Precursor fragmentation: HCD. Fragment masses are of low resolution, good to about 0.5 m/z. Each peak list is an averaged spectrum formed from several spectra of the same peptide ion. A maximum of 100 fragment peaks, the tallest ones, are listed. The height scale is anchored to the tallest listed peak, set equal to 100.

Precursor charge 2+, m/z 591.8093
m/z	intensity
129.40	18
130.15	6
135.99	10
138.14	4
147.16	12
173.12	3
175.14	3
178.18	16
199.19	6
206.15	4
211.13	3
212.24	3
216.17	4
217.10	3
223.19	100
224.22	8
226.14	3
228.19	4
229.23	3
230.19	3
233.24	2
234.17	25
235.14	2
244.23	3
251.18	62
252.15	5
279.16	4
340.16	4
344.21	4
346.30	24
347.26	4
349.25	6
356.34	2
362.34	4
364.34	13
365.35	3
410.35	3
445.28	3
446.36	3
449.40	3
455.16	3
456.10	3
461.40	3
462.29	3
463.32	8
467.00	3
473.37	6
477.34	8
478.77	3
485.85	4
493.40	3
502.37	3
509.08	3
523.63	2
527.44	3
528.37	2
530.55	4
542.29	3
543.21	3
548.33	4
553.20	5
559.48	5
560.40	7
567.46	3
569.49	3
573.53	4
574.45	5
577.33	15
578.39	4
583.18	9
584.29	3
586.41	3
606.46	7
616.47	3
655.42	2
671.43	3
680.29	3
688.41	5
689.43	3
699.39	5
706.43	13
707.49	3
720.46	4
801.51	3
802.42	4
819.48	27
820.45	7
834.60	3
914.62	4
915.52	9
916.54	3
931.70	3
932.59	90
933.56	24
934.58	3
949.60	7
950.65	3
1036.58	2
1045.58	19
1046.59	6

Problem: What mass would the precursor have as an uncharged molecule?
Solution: 1181.604 Da. Working: subtract the proton mass 1.00728 from the m/z, then multiply by 2.

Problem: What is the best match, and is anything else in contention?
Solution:
1. HIILENNDSK	secure, 99%

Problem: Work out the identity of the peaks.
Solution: 147.16 y1 +K; 234.17 y2 +S; 349.25 y3 +D; 463.32 y4 +N; 577.33 y5 +N; 706.43 y6 +E; 819.48 y7 +L; 932.59 y8 +I; 1045.58 y9 +I; 251.18 b2 +HI; 364.34 b3 +I; 477.34 b4 +L; 606.46 b5 +E; 720.46 b6 +N; 834.60 b7 +N; 949.60 b8 +D; 1036.58 b9 +S; 216.17 y2-H2O; 445.28 y4-H2O; 688.41 y6-H2O; 801.51 y7-H2O; 802.42 y7-NH3; 914.62 y8-H2O; 915.52 y8-NH3; 233.24 b2-H2O; 346.30 b3-H2O; 223.19 a2; 449.40 a4; 583.18 prec-H2O++; 365.35 b3 13C; 578.39 y5 13C; 707.49 y6 13C; 820.45 y7 13C; 916.54 y8-NH3 13C; 933.56 y8 13C; 950.65 b8 13C; 1046.59 y9 13C

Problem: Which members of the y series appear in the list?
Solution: y1, y2, y3, y4, y5, y6, y7, y8 and y9.

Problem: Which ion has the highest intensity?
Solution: The peak at m/z 223.19 is assigned to a2, which represents the first 2 residues (HI), charge 1+, minus CO.

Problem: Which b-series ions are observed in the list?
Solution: b2, b3, b4, b5, b6, b7, b8 and b9.

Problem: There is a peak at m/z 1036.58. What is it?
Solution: The signal at m/z 1036.58 corresponds to b9, namely the first 9 residues (HIILENNDS), charge 1+.